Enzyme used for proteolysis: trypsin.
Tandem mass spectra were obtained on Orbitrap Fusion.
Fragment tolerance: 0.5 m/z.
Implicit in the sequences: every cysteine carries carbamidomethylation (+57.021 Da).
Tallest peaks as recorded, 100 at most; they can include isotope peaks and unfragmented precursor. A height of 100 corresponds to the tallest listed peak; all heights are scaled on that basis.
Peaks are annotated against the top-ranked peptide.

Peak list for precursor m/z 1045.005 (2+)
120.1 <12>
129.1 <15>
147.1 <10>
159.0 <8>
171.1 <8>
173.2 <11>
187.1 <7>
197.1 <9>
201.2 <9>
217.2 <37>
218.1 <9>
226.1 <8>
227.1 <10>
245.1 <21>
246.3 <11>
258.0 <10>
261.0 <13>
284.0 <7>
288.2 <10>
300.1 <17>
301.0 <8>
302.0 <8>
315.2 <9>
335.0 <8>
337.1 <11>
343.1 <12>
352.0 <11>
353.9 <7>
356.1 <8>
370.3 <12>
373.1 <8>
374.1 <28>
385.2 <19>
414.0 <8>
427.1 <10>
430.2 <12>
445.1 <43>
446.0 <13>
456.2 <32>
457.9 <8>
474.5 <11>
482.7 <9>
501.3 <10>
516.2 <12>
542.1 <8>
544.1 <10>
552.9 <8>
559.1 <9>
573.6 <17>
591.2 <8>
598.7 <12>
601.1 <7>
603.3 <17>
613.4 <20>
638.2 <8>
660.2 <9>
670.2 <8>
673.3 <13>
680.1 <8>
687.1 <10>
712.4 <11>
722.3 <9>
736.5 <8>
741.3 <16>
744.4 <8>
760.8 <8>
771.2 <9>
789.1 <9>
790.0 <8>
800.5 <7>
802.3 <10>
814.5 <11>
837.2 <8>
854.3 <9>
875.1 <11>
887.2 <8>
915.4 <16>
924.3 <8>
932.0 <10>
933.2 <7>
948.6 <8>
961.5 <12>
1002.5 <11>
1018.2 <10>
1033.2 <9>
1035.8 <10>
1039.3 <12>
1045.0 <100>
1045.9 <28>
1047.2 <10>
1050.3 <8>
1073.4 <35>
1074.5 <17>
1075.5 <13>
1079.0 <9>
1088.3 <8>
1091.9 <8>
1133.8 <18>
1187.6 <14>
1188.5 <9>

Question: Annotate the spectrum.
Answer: {"129.1": "y1-H2O", "147.1": "y1", "217.2": "a2", "227.1": "b2-H2O", "245.1": "b2", "343.1": "y3", "356.1": "b3-H2O", "374.1": "b3", "427.1": "b4-H2O", "430.2": "y4", "445.1": "b4", "446.0": "b4+i", "516.2": "a5", "544.1": "b5", "673.3": "y6", "802.3": "y7", "915.4": "y8"}

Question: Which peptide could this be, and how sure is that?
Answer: MLEAVGTEDDLLENESPVK, 0.99